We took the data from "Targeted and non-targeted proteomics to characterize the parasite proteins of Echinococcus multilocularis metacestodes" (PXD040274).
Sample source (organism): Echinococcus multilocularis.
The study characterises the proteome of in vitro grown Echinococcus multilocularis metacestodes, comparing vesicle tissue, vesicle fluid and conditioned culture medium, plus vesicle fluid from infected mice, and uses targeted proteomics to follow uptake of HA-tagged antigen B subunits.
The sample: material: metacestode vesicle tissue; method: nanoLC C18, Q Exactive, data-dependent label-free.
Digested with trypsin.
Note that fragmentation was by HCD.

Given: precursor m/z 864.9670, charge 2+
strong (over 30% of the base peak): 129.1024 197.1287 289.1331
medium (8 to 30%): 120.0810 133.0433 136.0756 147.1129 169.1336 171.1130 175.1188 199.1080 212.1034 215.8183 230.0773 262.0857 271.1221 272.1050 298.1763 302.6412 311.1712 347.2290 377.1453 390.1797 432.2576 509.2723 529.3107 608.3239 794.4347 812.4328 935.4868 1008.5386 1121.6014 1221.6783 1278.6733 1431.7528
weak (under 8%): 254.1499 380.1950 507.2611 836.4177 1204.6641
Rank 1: VPTPNVSVVDLTC[Carbamidomethyl]KLS
Est. probability: 99%
Runners-up: none
Calculated mass: 1727.9128 Da
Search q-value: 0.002
Specificity: one end was not made by the enzyme
Residues the ladder does not order: V1-P2, P4-N5, V6-V8, L11-T12, K14-S16
Labelled peaks: 347.2290 y3, 507.2611 y4, 836.4177 y7, 935.4868 y8, 1431.7528 y13, 197.1287 b2, 298.1763 b3, 509.2723 b5, 794.4347 b8, 1008.5386 b10, 1204.6641 b12-H2O, 169.1336 a2, 311.1712 PNV internal, 390.1797 TC[Carbamidomethyl]K internal, 133.0433 immonium C(cam)